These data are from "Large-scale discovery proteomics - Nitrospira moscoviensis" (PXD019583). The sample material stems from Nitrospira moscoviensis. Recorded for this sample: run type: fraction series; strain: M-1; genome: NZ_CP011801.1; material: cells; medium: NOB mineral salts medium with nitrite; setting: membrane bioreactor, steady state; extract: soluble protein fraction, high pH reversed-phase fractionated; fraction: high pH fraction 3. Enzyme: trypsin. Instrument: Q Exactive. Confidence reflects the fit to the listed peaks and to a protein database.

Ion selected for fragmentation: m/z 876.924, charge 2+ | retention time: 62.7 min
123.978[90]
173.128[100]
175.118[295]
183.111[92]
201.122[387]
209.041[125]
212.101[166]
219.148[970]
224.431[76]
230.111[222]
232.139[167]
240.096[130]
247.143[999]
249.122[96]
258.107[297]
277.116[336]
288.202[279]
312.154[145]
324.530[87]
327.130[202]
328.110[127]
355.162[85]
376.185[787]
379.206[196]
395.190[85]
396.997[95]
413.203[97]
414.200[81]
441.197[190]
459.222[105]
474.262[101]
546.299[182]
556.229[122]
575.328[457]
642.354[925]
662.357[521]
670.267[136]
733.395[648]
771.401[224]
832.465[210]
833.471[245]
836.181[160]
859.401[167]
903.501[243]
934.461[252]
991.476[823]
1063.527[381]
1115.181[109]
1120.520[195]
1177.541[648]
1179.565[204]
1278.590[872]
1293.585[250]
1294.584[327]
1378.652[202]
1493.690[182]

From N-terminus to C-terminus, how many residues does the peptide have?
Number of residues: 16.

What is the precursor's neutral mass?
1751.833 Da, from (m/z − 1.00728) × 2.

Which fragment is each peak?
175.118 y1 +R, 288.202 y2 +I, 474.262 y4 +GE, 642.354 y6 +PA, 771.401 y7 +E, 934.461 y8 +Y, 991.476 y9 +G, 1120.520 y10 +E, 1177.541 y11 +G, 1278.590 y12 +T, 247.143 b2 +VF, 376.185 b3 +E, 459.222 y8-NH3++, 219.148 a2, 173.128 VT-CO internal, 183.111 VT-H2O internal, 201.122 VT internal, 240.096 AGE-H2O internal, 249.122 FE-CO internal, 258.107 AGE internal, 277.116 FE internal, 355.162 EPAG internal

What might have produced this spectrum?
VFEVTGEGYEPAGEIR (99%)

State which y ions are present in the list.
y1, y2, y4, y6, y7, y8, y9, y10, y11 and y12.

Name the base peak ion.
The identity of the m/z 247.143 peak is b2: the first 2 residues (VF), charge 1+.

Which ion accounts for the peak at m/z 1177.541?
m/z 1177.541 is labelled y11, which refers to the last 11 residues (GEGYEPAGEIR), charge 1+.

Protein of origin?
Calcium-transporting ATPase (yloB, A0A0K2GI47), residues 360 to 375.